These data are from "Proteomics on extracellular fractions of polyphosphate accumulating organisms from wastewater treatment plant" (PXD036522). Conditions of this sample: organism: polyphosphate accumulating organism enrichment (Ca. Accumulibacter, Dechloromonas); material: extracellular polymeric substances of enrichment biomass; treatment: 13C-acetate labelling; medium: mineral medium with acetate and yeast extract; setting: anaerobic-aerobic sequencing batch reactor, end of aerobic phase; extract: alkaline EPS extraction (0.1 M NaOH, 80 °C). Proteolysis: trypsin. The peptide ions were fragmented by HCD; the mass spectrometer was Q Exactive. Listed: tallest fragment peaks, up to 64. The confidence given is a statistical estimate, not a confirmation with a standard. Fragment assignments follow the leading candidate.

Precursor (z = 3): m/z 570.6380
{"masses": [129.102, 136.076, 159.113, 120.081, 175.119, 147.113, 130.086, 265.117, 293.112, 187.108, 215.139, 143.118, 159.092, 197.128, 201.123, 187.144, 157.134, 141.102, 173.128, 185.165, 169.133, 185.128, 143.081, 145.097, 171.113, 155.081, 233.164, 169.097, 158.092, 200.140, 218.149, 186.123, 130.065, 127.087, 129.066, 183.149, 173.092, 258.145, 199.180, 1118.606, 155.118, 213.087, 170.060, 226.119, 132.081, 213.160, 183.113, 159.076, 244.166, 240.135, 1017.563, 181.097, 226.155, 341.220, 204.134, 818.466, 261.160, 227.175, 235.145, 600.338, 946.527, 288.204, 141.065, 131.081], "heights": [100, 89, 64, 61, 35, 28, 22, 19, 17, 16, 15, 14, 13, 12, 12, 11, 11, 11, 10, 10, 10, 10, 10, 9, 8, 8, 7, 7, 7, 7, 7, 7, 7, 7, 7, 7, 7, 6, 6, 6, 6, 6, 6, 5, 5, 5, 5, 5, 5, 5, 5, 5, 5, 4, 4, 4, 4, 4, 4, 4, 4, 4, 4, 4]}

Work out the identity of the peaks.
y1-H2O+ = 129.102 | y1-NH3+ = 130.086 | imm. Y = 136.076 | y1+ = 147.113 | a2+ = 159.113 | b2-H2O+ = 169.097 | b2+ = 187.108 | y2-H2O+ = 200.140 | y2-NH3+ = 201.123 | y2+ = 218.149 | y7+ = 818.466 | y8+ = 946.527 | y9+ = 1017.563 | y10+ = 1118.606

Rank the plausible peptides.
SVYEITAQTKEELAK, probability 0.99

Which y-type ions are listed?
y1, y2, y7, y8, y9 and y10.

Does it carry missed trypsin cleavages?
The chain stayed uncut after K10, which makes 1.

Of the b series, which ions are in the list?
b2.